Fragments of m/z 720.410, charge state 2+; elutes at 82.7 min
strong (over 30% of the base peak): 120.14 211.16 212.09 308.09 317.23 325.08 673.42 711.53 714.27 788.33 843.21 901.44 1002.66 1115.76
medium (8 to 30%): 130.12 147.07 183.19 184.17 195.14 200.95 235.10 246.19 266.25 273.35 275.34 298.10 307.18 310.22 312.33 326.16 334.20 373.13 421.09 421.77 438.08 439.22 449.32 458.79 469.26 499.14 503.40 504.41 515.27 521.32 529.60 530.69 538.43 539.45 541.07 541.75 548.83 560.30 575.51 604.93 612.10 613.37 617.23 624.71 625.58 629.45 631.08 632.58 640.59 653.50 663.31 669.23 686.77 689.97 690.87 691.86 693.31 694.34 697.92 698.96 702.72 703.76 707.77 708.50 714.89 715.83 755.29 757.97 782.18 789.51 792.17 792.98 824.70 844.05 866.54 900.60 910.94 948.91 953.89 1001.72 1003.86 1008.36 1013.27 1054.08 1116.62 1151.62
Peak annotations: {"y1 +K": 147.07, "y3 +GL": 317.23, "y5 +AD": 503.40, "y6 +G": 560.30, "y7 +I": 673.42, "y8 +D": 788.33, "y9 +L": 901.44, "y10 +T": 1002.66, "y11 +L": 1115.76, "b2 +NP": 212.09, "b3 +L": 325.08, "b4 +L": 438.08, "b5 +T": 539.45, "y1-NH3": 130.12, "b2-NH3": 195.14, "b3-H2O": 307.18, "b3-NH3": 308.09, "b5-H2O": 521.32, "p-H2O^2+": 711.53, "y8 13C": 789.51, "y10 13C": 1003.86, "y11 13C": 1116.62}
Peptide candidates: {"NPLLTLDIGADGLK": "very high, 99%"}
Modifications: none
Formula: C64H110N16O21
Theoretical neutral mass: 1438.8031 Da
Matched intensity: 40%
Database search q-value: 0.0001
Residues whose order the peaks leave open: N1-P2, A10-D11, G12-L13

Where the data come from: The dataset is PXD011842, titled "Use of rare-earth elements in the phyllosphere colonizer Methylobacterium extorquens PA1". The biological source of the sample is Methylorubrum extorquens PA1. Sample details: strain: PA1; material: bacterial cells; setting: in planta (Arabidopsis thaliana phyllosphere). The digesting enzyme was trypsin. The spectra come from Orbitrap Fusion, and fragmentation was by HCD. Expect fragment mass errors of up to 0.5 m/z.